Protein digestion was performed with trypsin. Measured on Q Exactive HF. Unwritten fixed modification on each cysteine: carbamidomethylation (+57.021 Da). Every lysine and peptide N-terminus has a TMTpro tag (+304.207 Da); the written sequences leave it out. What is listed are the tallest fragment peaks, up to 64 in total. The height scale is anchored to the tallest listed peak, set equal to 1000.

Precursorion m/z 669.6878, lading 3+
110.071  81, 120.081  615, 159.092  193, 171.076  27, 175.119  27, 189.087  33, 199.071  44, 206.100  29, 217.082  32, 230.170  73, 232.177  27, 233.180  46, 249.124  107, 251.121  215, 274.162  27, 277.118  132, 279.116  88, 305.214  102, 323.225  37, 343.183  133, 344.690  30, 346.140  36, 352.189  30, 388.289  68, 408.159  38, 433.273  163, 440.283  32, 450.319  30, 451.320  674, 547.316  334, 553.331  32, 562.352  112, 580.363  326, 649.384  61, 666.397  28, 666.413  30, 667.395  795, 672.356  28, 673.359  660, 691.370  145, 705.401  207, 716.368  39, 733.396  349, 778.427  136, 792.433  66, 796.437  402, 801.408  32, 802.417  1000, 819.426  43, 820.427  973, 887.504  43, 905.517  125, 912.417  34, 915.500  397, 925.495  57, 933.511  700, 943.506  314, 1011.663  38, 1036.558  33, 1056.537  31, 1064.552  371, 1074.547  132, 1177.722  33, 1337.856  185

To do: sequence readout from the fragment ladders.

The precursor at m/z 669.6878, charge 3+, has a neutral mass of 2006.042 Da.

The y ions, taken from the C-terminus, build up from water plus a proton (19.018):
y1 451.320: +432.302 = K(+304.21)
y2 580.363: +129.043 = E
y3 667.395: +87.032 = S
y4 796.437: +129.042 = E
y5 943.506: +147.069 = F
y6 1074.547: +131.041 = M
Step from the last y ion to MH+: 932.50 = residues left unassigned

Beginning at a proton (1.007), read the b ions from the N-terminus:
b1 433.273: +432.266 = Q with the terminal +304.21
b2 547.316: +114.043 = N
b3 733.396: +186.080 = W
b4 820.427: +87.031 = S
b5 933.511: +113.084 = L/I
b6 1064.552: +131.041 = M

The peptide comes out as QNWSIMFESEK, calculated mass 2006.043 Da. Telling L from I takes more than these masses.

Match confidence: 99%
Fragment annotation:
| m/z | ion |
|---|---|
| 120.081 | imm. F |
| 159.092 | imm. W |
| 189.087 | internal ES-CO |
| 199.071 | internal ES-H2O |
| 217.082 | internal ES |
| 249.124 | internal FE-CO |
| 251.121 | internal MF-CO |
| 277.118 | internal FE |
| 279.116 | internal MF |
| 305.214 | tag ion |
| 408.159 | internal MFE |
| 433.273 | b1 |
| 451.320 | y1 |
| 547.316 | b2 |
| 562.352 | y2-H2O |
| 580.363 | y2 |
| 649.384 | y3-H2O |
| 667.395 | y3 |
| 705.401 | a3 |
| 716.368 | b3-NH3 |
| 733.396 | b3 |
| 778.427 | y4-H2O |
| 792.433 | a4 |
| 796.437 | y4 |
| 802.417 | b4-H2O |
| 820.427 | b4 |
| 905.517 | a5 |
| 915.500 | b5-H2O |
| 925.495 | y5-H2O |
| 933.511 | b5 |
| 943.506 | y5 |
| 1036.558 | a6 |
| 1056.537 | y6-H2O |
| 1064.552 | b6 |
| 1074.547 | y6 |